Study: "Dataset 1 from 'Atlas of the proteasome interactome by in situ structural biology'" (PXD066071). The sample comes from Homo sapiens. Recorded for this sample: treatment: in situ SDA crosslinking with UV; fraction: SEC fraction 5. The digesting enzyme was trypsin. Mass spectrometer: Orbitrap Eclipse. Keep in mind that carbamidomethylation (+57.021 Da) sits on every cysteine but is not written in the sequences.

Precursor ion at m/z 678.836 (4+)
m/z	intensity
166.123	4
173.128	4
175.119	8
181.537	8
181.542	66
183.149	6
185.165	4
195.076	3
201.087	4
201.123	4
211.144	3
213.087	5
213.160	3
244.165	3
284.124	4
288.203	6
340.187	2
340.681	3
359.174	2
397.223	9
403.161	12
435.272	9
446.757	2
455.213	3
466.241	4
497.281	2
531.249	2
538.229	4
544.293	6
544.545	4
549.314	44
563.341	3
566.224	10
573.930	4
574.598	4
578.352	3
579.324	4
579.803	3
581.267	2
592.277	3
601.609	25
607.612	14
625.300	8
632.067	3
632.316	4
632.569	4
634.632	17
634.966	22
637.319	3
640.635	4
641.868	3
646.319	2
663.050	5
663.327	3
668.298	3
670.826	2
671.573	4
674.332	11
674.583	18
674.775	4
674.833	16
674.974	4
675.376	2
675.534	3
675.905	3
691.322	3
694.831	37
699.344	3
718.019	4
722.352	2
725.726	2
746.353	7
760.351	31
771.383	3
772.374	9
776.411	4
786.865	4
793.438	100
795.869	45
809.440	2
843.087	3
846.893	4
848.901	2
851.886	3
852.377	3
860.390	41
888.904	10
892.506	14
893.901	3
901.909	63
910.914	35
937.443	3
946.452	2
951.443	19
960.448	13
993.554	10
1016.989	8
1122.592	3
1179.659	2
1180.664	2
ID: VGATHIVTGHNADDMAETVLMNFLR
Posterior probability: 99%
PTMs: none
Monoisotopic mass: 2711.3160 Da
Explained intensity: 64%
Backbone bonds with an ion: 15 of 24
Precursor neutral mass: 2711.315 Da
Residues whose order the peaks leave open: V1-H5, V7-A12
Peak annotations: int(VT-CO) 173.128, y1 175.119, int(IV-CO) 185.165, int(AE) 201.087, int(VT) 201.123, int(IV) 213.160, y2 288.203, y5 2+ 340.681, int(LMN) 359.174, y6 2+ 397.223, y3 435.272, y7 2+ 446.757, b5 466.241, y8 2+ 497.281, y4 549.314, b17 3+ 573.930, b6 579.324, b12 2+ 579.803, b18 3+ 607.612, b13 2+ 637.319, b19 3+ 640.635, y5-NH3 663.327, prec-H2O 4+ 674.332, prec-NH3 4+ 674.583, prec-NH3 4+ M+1 674.833, b14 2+ 694.831, b15 2+ 760.351, y6-NH3 776.411, b16-H2O 2+ 786.865, y6 793.438, b16 2+ 795.869, b17 2+ 860.390, y7 892.506, b18-H2O 2+ 901.909, b18 2+ 910.914, b19-H2O 2+ 951.443, b19 2+ 960.448, y8 993.554, b20 2+ 1016.989, y9 1122.592